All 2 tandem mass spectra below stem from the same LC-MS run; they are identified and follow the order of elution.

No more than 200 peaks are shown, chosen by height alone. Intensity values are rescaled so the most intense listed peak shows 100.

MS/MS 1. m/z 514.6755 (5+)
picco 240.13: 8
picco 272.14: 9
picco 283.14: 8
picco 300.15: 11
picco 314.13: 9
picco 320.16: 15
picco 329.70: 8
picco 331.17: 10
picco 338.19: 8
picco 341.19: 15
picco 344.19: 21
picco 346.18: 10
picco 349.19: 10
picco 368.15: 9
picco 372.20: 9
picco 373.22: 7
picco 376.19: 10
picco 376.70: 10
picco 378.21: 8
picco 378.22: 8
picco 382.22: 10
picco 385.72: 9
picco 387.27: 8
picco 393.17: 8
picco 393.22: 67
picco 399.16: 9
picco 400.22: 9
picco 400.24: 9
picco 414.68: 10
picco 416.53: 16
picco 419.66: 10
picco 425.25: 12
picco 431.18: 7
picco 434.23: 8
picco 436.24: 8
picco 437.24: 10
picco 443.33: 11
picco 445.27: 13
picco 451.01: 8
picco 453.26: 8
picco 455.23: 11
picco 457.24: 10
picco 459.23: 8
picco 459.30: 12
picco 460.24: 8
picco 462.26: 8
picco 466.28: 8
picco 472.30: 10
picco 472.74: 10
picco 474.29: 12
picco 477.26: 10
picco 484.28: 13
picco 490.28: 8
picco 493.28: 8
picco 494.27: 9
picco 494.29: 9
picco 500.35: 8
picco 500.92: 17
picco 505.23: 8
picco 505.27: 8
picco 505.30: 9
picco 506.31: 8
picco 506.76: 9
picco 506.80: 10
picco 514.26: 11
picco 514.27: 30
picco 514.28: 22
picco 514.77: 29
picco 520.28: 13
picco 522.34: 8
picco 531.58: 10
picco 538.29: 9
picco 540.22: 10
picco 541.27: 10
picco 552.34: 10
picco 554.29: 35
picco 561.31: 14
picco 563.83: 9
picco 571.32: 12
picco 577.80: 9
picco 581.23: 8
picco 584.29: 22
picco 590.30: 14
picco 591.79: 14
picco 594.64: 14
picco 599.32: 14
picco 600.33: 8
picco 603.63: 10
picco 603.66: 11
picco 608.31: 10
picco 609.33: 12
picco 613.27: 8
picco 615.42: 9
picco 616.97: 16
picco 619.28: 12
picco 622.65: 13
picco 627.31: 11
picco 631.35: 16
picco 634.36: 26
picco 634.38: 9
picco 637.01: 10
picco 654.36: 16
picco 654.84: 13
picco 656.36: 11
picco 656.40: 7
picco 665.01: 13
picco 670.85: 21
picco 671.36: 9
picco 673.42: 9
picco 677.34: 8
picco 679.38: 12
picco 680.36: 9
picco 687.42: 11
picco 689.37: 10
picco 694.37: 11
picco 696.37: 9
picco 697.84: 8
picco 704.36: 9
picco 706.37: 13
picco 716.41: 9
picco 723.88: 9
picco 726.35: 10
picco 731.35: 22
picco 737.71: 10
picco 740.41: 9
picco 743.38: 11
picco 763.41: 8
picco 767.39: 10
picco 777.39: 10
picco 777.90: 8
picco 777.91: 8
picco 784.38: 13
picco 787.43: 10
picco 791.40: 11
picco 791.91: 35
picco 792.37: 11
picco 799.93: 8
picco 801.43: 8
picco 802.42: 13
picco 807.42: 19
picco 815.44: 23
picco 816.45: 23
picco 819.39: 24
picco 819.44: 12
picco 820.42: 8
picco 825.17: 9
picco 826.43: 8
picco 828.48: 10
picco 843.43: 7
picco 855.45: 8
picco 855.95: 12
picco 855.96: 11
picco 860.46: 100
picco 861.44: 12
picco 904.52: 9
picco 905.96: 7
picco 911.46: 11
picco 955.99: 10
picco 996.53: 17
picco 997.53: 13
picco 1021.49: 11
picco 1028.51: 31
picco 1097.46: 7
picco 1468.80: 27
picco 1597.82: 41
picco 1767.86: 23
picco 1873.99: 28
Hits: {"KPPFEPYIEKTELHPEGAIFAR": "very high"}
Fragment ions:
| m/z | ion |
|---|---|
| 376.19 | y3-NH3 |
| 382.22 | y7^2 |
| 393.22 | y3 |
| 571.32 | a5 |
| 599.32 | b5 |
| 631.35 | int(PYIEK) |
| 634.36 | y6 |
| 665.01 | b17^3 |
| 670.85 | y12^2 |
| 696.37 | b6 |
| 763.41 | y7 |
| 777.91 | b13-H2O^2 |
| 843.43 | y8-NH3 |
| 855.45 | b14^2 |
| 855.95 | b14^2 13C |
| 855.96 | y15^2 |
| 860.46 | y8 |
| 1468.80 | y13 |
| 1597.82 | y14 |
| 1873.99 | y16 |

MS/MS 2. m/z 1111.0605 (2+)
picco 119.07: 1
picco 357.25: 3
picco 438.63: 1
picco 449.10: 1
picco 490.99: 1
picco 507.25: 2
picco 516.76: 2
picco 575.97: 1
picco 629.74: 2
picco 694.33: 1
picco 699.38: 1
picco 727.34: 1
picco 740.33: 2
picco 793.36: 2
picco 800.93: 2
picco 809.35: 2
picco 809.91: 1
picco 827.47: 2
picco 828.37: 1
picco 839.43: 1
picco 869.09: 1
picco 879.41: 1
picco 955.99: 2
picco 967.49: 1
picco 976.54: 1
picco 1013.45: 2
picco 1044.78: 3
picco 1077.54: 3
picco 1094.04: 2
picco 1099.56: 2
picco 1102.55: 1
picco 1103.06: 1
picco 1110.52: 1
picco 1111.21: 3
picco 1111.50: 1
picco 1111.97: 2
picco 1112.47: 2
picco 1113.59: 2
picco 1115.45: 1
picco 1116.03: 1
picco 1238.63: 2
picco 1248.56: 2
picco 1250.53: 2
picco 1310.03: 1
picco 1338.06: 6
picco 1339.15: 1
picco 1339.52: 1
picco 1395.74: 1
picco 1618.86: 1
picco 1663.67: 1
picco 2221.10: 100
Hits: {"ASQTQSHSSVSFFEMPLPIK": "high"}
Taxon: Chryseobacterium nematophagum
Fragment ions:
| m/z | ion |
|---|---|
| 357.25 | y3 |
| 740.33 | b7 |
| 809.35 | b8-H2O |
| 809.91 | y14^2 |
| 827.47 | y7 |
| 1013.45 | b10 |
| 1102.55 | parent-NH3^2 |

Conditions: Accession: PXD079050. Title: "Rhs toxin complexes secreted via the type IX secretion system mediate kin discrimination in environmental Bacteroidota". Source species: Chryseobacterium nematophagum. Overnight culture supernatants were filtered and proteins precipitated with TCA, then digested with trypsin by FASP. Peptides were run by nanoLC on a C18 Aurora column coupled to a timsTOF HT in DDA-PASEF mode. Experimental condition: material: culture supernatant (secreted proteins); time: overnight culture; extract: TCA precipitation. Digest: trypsin. The mass spectrometer used for acquisition was timsTOF HT.